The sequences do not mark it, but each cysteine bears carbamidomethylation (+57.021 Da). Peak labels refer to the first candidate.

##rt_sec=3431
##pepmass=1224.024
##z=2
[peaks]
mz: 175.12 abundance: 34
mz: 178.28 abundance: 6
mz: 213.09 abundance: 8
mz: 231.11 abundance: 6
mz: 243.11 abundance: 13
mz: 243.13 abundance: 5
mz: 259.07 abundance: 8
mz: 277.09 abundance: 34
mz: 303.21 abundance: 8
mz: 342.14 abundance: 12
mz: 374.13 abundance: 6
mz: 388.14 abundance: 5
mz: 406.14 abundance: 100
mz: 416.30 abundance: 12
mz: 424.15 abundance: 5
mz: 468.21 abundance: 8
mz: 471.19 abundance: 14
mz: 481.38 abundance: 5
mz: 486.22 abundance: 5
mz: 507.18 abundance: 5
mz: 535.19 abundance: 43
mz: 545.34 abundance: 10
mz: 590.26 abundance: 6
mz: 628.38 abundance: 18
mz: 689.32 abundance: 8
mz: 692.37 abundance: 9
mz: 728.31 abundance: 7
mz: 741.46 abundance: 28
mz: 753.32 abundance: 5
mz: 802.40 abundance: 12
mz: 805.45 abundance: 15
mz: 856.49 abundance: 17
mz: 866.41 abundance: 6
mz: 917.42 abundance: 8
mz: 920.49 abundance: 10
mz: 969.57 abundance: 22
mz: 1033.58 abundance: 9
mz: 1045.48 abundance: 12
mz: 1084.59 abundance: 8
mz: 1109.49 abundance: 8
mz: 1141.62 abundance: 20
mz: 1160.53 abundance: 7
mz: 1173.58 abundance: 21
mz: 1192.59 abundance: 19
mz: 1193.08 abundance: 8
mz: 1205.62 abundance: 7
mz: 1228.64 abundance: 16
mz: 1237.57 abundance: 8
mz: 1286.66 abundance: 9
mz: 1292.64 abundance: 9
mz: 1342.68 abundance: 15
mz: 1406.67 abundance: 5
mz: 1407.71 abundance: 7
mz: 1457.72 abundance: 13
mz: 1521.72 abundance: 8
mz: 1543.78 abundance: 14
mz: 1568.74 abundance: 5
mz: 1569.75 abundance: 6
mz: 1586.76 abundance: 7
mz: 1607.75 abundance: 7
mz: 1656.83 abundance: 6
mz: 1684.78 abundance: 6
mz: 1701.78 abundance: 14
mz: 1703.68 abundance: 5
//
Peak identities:
- y1, 175.12
- y2, 303.21
- y3, 416.30
- y4, 545.34
- y5, 692.37
- y6, 805.45
- y7, 920.49
- y8, 1033.58
- y10, 1205.62
- y11, 1292.64
- y13, 1521.72
- b3, 406.14
- b4, 535.19
- y5-CH4SO, 628.38
- y6-CH4SO, 741.46
- y7-CH4SO, 856.49
- y8-CH4SO, 969.57
- y10-CH4SO, 1141.62
- y13-CH4SO, 1457.72
- y14-CH4SO, 1586.76
- y15-CH4SO, 1701.78
- b3-CH4SO, 342.14
- b3-H2O, 388.14
- b4-CH4SO, 471.19
- a2, 231.11
- int DNSG, 374.13
- int FM(ox)E, 424.15
Matches:
1. (pyro)-QFM(ox)EFDEDNSGDIDIM(ox)ELKR [0.99]
Modified residues: cyclisation to pyroglutamate on the N-terminus, oxidation on M3 and oxidation on M16
Calculated mass: 2446.0305 Da
Matched intensity: 58%
Backbone bonds with an ion: 13 of 19
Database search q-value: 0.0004

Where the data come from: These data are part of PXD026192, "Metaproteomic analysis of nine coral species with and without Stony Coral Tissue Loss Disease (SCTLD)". Recorded for this sample: organism: Meandrina meandrites; material: coral nubbin (tissue with skeleton). Protease: trypsin. MS/MS acquired on Orbitrap Fusion Lumos.